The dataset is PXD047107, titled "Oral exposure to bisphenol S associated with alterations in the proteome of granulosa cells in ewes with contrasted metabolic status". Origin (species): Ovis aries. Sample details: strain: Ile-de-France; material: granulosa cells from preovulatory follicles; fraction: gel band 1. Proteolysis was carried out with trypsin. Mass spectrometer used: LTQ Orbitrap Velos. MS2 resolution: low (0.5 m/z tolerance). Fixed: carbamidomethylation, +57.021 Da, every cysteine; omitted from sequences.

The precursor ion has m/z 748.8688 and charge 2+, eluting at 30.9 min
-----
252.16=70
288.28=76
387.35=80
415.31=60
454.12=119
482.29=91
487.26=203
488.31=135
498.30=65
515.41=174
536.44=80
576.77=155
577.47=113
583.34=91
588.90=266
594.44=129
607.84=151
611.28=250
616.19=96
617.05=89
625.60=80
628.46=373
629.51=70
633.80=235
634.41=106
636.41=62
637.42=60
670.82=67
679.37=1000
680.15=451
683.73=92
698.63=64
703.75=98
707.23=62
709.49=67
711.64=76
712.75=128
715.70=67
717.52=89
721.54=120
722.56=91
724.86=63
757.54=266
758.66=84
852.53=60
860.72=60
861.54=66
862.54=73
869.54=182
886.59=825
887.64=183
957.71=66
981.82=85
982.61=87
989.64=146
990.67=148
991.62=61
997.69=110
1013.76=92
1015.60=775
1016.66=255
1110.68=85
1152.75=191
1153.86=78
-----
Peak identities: 288.28 is y2, 387.35 is y3, 482.29 is b4, 498.30 is y4-NH3, 515.41 is y4, 583.34 is a5, 611.28 is b5, 628.46 is y5, 629.51 is y5 M+1, 633.80 is y10²⁺, 698.63 is y11²⁺, 757.54 is y6, 758.66 is y6 M+1, 869.54 is y7-NH3 or b7, 886.59 is y7, 887.64 is y7 M+1, 982.61 is b8, 1015.60 is y8, 1016.66 is y8 M+1, 1110.68 is b9, 1152.75 is y9, 1153.86 is y9 M+1
Possible sequences:
1. TENHEEEIQVLR	99%
Modifications: none
Theoretical neutral mass: 1495.7267 Da
Bond coverage: 10 of 11
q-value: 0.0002
Order not shown by the fragments: L11-R12